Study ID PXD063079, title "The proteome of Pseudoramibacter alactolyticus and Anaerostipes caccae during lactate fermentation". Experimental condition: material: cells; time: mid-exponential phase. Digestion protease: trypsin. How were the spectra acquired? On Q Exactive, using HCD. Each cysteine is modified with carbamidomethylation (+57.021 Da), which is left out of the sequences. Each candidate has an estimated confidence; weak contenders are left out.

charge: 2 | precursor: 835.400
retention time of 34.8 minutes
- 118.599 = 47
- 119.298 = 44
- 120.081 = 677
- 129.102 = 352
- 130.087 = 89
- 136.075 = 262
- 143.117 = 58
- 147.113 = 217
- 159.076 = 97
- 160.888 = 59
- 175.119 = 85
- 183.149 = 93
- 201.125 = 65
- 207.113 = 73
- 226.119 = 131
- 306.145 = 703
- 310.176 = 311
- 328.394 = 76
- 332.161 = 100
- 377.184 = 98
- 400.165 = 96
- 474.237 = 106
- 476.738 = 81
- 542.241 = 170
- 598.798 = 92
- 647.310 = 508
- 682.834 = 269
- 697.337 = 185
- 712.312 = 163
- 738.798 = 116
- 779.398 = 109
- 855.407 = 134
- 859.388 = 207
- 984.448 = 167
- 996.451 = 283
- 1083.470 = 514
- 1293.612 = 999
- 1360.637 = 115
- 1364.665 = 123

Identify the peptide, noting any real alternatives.
TGFAPISHFDASEYK 99%

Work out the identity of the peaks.
y1 +K (147.113); y2 +Y (310.176); y6 (712.312); y7 +F (859.388); y8 +H (996.451); y9 +S (1083.470); y9++ (542.241); y11 +PI (1293.612); y11++ (647.310); y12 +A (1364.665); y12++ (682.834); b2 +TG (159.076); b3 +F (306.145); b4 +A (377.184); b5 +P (474.237); b13 (1360.637); y1-H2O (129.102); y1-NH3 (130.087); IS internal (201.125); HFD internal (400.165); imm(F) (120.081); imm(Y) (136.075)

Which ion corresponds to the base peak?
The ion y11 accounts for m/z 1293.612: the last 11 residues (PISHFDASEYK), charge 1+.

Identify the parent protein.
3-oxoacyl-[acyl-carrier-protein] synthase 2 (fabF, B0MI42, Anaerostipes caccae), residues 34 to 48.

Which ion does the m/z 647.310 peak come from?
Ion y11++ is the peak at m/z 647.310: the last 11 residues (PISHFDASEYK), charge 2+.

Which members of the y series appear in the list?
y1, y2, y6, y7, y8, y9, y11 and y12.